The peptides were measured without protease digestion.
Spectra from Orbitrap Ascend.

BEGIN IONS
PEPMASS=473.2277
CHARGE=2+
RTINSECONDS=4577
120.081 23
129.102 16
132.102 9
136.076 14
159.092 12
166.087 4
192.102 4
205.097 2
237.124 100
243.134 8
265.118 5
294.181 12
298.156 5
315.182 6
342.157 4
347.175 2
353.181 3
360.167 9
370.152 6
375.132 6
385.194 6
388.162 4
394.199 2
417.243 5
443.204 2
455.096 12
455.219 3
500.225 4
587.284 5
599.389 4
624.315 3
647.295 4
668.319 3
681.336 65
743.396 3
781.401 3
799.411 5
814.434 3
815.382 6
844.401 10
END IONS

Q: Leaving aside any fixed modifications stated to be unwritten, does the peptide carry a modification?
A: No.

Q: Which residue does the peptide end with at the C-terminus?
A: Phenylalanine, written F.

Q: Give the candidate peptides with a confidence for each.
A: TYGGSWKF
Match confidence: near certain, 99%

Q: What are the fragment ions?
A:
imm F	120.081
imm Y	136.076
imm W	159.092
y1	166.087
a2	237.124
b2	265.118
y2	294.181
int WK	315.182
int GGSW	388.162
y5	624.315
y6	681.336
y7	844.401